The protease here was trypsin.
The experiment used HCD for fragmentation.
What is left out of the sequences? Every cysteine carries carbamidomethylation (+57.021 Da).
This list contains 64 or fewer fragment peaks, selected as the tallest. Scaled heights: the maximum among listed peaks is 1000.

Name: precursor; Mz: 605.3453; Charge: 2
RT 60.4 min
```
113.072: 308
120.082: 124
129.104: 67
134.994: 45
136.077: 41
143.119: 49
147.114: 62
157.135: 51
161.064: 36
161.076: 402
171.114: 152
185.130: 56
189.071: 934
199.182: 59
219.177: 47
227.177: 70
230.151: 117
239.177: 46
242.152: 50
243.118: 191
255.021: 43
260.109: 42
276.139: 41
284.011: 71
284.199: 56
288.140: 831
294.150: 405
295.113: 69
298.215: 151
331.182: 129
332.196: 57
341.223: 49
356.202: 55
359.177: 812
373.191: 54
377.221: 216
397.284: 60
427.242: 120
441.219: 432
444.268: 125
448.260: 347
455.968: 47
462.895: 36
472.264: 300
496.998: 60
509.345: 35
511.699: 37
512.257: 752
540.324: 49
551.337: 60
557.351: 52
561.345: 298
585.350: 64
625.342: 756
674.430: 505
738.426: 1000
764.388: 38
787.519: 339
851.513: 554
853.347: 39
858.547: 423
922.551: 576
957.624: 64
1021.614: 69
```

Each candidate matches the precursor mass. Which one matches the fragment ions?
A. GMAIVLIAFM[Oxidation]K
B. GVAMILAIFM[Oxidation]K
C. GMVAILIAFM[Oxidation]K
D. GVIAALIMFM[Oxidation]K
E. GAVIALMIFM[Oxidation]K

The peptide is GMVAILIAFM[Oxidation]K (C).

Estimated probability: 99%
Labelled peaks: 120.08 -> Imm-F, 129.10 -> y1-H2O, 143.12 -> internal VA-CO, 147.11 -> y1, 157.14 -> internal AI-CO, 161.08 -> a2, 171.11 -> internal VA, 185.13 -> internal AI, 189.07 -> b2, 199.18 -> internal IL-CO, 227.18 -> internal IL, 230.15 -> y2-CH4SO, 276.14 -> y2-H2O, 284.20 -> internal VAI, 288.14 -> b3, 294.15 -> y2, 295.11 -> internal FM[Oxidation], 298.22 -> internal AIL, 331.18 -> a4, 359.18 -> b4, 377.22 -> y3-CH4SO, 397.28 -> internal VAIL, 441.22 -> y3, 444.27 -> a5, 448.26 -> y4-CH4SO, 472.26 -> b5, 512.26 -> y4, 557.35 -> a6, 561.35 -> y5-CH4SO, 585.35 -> b6, 625.34 -> y5, 674.43 -> y6-CH4SO, 738.43 -> y6, 851.51 -> y7, 858.55 -> y8-CH4SO, 922.55 -> y8, 957.62 -> y9-CH4SO, 1021.61 -> y9